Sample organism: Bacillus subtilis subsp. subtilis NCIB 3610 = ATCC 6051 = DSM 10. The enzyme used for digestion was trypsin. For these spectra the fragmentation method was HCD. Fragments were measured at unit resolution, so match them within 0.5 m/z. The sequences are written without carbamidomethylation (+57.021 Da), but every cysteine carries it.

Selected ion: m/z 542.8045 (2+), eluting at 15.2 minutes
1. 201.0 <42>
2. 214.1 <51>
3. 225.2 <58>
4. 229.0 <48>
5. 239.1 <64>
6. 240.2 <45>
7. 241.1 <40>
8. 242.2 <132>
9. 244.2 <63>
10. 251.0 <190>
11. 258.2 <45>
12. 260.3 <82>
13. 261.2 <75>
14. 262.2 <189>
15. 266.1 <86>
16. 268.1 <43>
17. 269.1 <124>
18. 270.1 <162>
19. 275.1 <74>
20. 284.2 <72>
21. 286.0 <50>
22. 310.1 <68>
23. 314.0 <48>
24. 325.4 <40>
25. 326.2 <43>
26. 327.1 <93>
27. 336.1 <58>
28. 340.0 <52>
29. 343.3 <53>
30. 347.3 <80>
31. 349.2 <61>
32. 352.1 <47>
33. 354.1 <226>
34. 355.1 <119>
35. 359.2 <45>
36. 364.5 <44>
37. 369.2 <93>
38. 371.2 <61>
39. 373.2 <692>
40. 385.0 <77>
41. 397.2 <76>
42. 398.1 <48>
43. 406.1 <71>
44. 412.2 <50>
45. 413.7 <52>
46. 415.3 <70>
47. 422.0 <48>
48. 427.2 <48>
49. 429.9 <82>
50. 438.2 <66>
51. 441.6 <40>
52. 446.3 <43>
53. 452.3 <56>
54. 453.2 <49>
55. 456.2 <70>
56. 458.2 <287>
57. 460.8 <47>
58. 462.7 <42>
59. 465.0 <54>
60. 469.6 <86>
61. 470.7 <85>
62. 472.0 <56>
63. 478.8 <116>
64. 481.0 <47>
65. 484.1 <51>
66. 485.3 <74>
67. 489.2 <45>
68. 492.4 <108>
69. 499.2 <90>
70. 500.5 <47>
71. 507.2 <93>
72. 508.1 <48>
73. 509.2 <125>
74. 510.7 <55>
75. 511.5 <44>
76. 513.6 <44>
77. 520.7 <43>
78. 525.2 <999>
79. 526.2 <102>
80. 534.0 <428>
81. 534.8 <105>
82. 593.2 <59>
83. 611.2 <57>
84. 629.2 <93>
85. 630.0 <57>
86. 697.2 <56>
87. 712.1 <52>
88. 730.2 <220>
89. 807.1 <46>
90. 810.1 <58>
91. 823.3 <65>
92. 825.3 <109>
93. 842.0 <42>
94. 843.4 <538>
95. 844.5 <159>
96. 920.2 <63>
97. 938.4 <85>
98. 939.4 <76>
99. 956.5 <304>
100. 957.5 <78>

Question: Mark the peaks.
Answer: 262.2 y2 | 629.2 y5 | 730.2 y6 | 843.4 y7 | 956.5 y8 | 478.8 y8^2+ | 242.2 b2 | 456.2 b4 | 938.4 b8 | 611.2 y5-18 | 825.3 y7-18 | 225.2 b2-17 | 214.1 a2 | 534.0 precursor-18^2+ | 844.5 y7 isotope | 957.5 y8 isotope

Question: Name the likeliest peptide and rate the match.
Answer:
* KILTHTEDK [0.99]

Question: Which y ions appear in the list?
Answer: y2, y5, y6, y7 and y8.

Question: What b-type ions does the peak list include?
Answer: b2, b4 and b8.